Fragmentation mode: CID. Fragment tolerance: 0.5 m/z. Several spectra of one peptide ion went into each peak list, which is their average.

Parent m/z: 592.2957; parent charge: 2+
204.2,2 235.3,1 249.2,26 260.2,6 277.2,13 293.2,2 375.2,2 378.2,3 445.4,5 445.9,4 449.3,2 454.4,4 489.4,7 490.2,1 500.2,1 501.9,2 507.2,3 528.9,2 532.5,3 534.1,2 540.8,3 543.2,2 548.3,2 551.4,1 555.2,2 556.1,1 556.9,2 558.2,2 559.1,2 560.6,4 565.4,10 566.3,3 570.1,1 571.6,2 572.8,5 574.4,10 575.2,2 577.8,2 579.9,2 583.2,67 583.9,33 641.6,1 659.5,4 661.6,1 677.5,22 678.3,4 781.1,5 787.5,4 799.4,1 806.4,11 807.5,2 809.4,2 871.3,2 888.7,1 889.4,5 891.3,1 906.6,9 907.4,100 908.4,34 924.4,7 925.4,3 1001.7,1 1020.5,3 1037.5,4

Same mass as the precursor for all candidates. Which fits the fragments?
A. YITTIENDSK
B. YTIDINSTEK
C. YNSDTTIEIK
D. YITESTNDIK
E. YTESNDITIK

D; YITESTNDIK. b and y ions matched to peaks: 7 for A, 7 for B, 6 for C, 14 for D and 4 for E.

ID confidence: 99%
Fragment annotation: 907.4 (y(8)), 583.2 (p-H2O^2), 908.4 (y(8) 13C), 249.2 (a(2)), 677.5 (y(6)), 277.2 (b(2)), 806.4 (y(7)), 924.4 (b(8)), 260.2 (y(2)), 889.4 (y(8)-H2O), 1037.5 (b(9)), 454.4 (y(8)^2), 659.5 (y(6)-H2O), 507.2 (b(4)), 378.2 (b(3)), 925.4 (b(8) 13C), 375.2 (y(3)), 807.5 (y(7) 13C), 809.4 (b(7))